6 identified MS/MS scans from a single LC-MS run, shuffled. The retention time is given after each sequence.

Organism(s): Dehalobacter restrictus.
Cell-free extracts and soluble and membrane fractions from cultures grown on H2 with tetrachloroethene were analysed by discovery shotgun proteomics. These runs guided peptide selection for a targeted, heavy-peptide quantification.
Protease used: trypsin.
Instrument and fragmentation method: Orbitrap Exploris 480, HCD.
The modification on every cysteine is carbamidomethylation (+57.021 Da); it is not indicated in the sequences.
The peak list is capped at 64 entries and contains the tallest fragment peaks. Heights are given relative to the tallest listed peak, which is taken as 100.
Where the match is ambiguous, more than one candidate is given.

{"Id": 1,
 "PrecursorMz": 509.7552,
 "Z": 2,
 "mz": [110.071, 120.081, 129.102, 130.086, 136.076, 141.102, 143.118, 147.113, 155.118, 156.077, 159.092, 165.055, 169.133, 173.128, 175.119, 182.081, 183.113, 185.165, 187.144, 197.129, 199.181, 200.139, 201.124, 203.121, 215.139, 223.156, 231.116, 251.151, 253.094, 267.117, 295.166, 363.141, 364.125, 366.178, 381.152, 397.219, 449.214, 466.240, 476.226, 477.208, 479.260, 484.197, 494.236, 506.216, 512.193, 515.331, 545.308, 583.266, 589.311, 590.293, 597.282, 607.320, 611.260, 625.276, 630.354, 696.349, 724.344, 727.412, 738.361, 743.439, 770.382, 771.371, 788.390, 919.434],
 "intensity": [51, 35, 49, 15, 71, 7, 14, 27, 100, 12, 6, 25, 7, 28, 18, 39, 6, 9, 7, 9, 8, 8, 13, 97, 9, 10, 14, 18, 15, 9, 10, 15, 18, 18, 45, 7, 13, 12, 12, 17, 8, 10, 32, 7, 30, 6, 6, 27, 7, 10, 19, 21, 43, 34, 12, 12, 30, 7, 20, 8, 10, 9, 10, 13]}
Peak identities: y1 = 182.081, y2 = 295.166, y4 = 545.308, y6 = 788.390, y7 = 919.434, b2 = 231.116, b5 = 611.260, b6 = 724.344, y6-H2O = 770.382, y6-NH3 = 771.371, a2 = 203.121, a5 = 583.266, a6 = 696.349, int DHI = 366.178, int QDH = 381.152, int DHIL = 479.260, int QDHI = 494.236, int MQDH = 512.193, Imm-H = 110.071, Imm-Y = 136.076
Call: VMQDHILY
Est. probability: 0.99
Competing matches: none
Recorded at 54.5 min

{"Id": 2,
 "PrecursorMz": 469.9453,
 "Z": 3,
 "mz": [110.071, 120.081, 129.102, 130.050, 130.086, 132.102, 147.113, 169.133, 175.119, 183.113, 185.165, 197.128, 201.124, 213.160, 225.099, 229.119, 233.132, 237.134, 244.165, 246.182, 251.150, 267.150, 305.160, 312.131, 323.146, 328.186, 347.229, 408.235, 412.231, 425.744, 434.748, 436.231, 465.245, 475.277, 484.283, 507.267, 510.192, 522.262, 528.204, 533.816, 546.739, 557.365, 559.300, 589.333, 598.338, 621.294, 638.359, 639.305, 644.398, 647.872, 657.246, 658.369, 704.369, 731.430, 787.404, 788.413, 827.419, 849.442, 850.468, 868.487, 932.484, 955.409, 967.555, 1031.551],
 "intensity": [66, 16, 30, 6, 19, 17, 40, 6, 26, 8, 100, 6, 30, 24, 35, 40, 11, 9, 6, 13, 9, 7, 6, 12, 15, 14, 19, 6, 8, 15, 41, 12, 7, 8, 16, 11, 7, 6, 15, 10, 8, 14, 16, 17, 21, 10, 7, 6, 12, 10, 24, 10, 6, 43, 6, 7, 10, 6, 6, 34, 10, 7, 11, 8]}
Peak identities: y1 = 147.113, y2 = 246.182, y3 = 347.229, y5 = 557.365, y6 = 644.398, y7 = 731.430, y8 = 868.487, y8++ = 434.748, y9 = 967.555, y9++ = 484.283, y10++ = 533.816, y11++ = 598.338, y12++ = 647.872, b2 = 213.160, y1-H2O = 129.102, y1-NH3 = 130.086, y8-H2O++ = 425.744, y9-H2O++ = 475.277, y11-H2O++ = 589.333, a2 = 185.165, int TV-H2O = 183.113, int TV = 201.124, int HS = 225.099, int VE = 229.119, int VH = 237.134, int HSS = 312.131, int VEV = 328.186, int EVVH = 465.245, Imm-H = 110.071
Call: LVEVVHSSPITVK
Est. probability: 0.99
Competing matches: none
Recorded at 51.9 min

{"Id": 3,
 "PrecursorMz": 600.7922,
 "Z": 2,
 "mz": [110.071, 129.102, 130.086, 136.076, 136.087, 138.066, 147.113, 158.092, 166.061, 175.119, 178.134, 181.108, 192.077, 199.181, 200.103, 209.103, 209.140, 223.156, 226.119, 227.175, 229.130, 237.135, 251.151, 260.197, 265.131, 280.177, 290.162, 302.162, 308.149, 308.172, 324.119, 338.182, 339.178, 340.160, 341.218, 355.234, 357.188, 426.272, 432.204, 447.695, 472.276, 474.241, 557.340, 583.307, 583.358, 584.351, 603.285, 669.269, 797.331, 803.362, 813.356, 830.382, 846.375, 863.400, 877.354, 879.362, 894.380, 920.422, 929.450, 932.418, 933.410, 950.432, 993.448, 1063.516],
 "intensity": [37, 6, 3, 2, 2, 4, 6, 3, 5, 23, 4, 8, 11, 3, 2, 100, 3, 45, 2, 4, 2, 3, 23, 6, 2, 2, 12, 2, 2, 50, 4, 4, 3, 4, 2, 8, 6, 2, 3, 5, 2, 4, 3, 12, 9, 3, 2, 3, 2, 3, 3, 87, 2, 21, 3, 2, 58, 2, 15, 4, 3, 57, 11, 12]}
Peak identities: y1 = 175.119, y4 = 474.241, y5 = 603.285, y7 = 863.400, y7++ = 432.204, y8 = 950.432, y9 = 1063.516, b2 = 251.151, b3 = 338.182, y1-NH3 = 158.092, y7-NH3 = 846.375, y8-H2O = 932.418, y8-NH3 = 933.410, a2 = 223.156, Imm-H = 110.071, Imm-Y = 136.076
Call: HISPYEQGNR
Est. probability: 0.99
Competing matches: none
Recorded at 34.3 min

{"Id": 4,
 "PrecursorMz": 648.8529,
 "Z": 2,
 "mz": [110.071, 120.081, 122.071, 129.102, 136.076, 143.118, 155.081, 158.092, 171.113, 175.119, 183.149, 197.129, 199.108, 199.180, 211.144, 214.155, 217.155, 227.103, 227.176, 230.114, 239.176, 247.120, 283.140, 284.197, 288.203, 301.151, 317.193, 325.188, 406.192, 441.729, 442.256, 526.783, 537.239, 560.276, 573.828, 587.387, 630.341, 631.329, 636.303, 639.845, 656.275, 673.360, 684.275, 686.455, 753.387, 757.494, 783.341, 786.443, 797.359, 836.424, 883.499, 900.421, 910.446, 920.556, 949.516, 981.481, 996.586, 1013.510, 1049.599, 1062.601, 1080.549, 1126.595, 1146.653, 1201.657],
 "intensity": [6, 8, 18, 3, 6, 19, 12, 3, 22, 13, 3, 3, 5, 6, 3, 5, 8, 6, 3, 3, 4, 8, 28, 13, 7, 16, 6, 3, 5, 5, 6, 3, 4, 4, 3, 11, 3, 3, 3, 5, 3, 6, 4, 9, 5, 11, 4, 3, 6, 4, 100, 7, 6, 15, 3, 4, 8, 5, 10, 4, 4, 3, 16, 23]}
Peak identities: y2 = 217.155, y8 = 753.387, y9 = 900.421, y10 = 1013.510, y11 = 1126.595, b2 = 171.113, b3 = 284.197, b10 = 981.481, b11 = 1080.549, y9-CH4SO = 836.424, y10-CH4SO = 949.516, y11-CH4SO = 1062.601, a2 = 143.118, precursor-H2O++ = 639.845, Imm-H = 110.071
Call: AVLLM[Oxidation]AGDHGVVV
Est. probability: 0.99
Competing matches: none
Recorded at 60.5 min

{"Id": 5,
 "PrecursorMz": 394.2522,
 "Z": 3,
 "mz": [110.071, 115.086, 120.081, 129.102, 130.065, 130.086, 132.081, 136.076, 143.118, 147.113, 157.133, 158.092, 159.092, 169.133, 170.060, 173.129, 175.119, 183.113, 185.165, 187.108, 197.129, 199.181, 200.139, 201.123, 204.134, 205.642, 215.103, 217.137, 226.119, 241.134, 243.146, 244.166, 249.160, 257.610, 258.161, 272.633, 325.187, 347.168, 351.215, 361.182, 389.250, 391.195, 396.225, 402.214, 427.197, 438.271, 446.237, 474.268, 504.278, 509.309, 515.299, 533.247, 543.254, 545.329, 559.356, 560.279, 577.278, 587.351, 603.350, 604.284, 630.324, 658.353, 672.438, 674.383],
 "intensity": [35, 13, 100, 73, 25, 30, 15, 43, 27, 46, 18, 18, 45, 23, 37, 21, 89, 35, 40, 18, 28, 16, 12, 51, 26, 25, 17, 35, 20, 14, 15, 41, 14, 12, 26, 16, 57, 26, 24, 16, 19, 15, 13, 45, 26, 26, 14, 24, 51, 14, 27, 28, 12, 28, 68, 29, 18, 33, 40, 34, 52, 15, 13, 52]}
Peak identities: y1 = 147.113, y3 = 389.250, y5 = 559.356, y6 = 672.438, b2 = 197.129, b3 = 325.187, b4 = 438.271, b5 = 509.309, y1-H2O = 129.102, y1-NH3 = 130.086, a2 = 169.133
Call: PVQIAIGINKK
Est. probability: 0.99
Competing matches: none
Recorded at 51.0 min

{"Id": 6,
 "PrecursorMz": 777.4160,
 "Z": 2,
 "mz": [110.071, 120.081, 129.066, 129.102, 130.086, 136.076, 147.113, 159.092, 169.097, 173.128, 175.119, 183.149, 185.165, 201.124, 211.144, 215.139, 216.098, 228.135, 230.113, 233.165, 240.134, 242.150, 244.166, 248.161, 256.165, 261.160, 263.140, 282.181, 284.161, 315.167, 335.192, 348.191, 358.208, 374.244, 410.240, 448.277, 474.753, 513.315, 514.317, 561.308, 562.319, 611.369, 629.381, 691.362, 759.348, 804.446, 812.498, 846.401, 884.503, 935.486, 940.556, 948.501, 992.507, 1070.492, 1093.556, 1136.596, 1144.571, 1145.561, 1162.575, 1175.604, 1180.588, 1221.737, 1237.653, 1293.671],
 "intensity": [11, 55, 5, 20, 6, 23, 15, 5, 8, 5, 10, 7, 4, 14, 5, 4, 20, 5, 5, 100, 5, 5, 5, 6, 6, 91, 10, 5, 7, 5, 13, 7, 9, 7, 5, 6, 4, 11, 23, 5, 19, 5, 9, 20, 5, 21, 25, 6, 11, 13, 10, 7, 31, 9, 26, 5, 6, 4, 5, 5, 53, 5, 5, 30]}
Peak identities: y1 = 147.113, y2 = 248.161, y3 = 335.192, y4 = 448.277, y6 = 691.362, y7 = 804.446, y8 = 935.486, y10 = 1093.556, y11 = 1180.588, y12 = 1293.671, b2 = 261.160, b3 = 374.244, b5 = 562.319, b9 = 992.507, y1-H2O = 129.102, y1-NH3 = 130.086, y11-H2O = 1162.575, a2 = 233.165, int LS-CO = 173.128, int LS = 201.124, int NL = 228.135, int NLS = 315.167, int FLS = 348.191, Imm-F = 120.081
Call: IFLSTGMLENLSTK
Est. probability: 0.99
Competing matches: none
Recorded at 68.9 min